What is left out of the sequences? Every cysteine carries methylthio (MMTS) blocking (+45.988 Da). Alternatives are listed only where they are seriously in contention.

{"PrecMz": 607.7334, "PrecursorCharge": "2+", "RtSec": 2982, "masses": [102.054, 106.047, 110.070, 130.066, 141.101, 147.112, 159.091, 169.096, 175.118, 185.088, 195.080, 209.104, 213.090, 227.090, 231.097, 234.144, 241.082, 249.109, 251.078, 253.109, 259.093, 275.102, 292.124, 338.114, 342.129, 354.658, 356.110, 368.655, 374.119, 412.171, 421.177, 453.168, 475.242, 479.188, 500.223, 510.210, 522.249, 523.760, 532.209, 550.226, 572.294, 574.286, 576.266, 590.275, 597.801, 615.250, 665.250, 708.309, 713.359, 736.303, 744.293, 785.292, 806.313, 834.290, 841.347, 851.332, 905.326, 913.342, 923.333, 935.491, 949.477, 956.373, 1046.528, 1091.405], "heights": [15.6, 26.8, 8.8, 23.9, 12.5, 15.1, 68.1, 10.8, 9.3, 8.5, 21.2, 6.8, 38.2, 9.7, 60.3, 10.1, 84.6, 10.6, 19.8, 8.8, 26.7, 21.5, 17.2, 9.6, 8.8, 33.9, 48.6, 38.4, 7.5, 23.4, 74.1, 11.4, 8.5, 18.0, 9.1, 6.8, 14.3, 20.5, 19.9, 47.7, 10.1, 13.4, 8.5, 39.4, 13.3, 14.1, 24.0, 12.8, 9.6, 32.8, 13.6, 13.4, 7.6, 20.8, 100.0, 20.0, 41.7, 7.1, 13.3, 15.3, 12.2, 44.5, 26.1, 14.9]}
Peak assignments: 102.054: a1 | 110.070: Imm-H | 159.091: Imm-W | 209.104: HA internal | 231.097: a2 | 241.082: b2-H2O | 259.093: b2 | 342.129: EDP internal | 356.110: b3-H2O | 374.119: b3 | 412.171: y7-H2O(2+) | 421.177: y7(2+) | 479.188: PEDH internal | 500.223: y4 | 510.210: DHAW internal | 550.226: PEDHA internal | 615.250: y5 | 736.303: PEDHAW internal | 744.293: y6 | 834.290: b7-H2O | 841.347: y7 | 905.326: b8-H2O | 923.333: b8 | 956.373: y8 | 1091.405: b9-H2O
Rank 1: EEDPEDHAWS, probability 99%
Modified residues: none; Chemical formula: C51H67N13O22; Theoretical neutral mass: 1213.4524 Da; Precursor error: -0.1 ppm; Bonds covered: 6 of 9; Observed mass: 1213.452 Da; Termini: one end was not made by the enzyme

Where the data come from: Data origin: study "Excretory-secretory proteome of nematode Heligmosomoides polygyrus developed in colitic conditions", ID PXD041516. In terms of species, the sample is from Heligmosomoides polygyrus bakeri. The sample: material: excretory-secretory products; time: L4 stage (6 days post infection). Enzyme used for proteolysis: trypsin. Acquisition instrument: LTQ Orbitrap Elite.